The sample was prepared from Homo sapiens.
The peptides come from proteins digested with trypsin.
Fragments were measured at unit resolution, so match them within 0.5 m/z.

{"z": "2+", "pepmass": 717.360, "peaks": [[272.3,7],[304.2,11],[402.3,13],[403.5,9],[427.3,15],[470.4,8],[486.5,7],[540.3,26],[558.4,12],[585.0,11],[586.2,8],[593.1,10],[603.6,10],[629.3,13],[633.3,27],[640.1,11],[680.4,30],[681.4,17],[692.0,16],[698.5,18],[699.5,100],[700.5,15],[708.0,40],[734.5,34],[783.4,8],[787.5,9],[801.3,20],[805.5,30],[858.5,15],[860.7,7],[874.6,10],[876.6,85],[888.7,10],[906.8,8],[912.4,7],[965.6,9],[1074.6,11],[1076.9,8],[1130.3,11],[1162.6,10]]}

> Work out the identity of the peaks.
304.2 y2 +ER
633.3 y5 +SEL
734.5 y6 +T
805.5 y7 +A
876.6 y8 +A
640.1 y12^2+
558.4 b5
629.3 b6 +A
801.3 b8 +AT
888.7 b9 +S
787.5 y7-H2O
858.5 y8-H2O
486.5 y9-H2O^2+
427.3 b4-H2O
540.3 b5-H2O
783.4 b8-H2O
708.0 precursor-H2O^2+

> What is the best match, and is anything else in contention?
(+42.01)-LSDSIAATSELER - 90%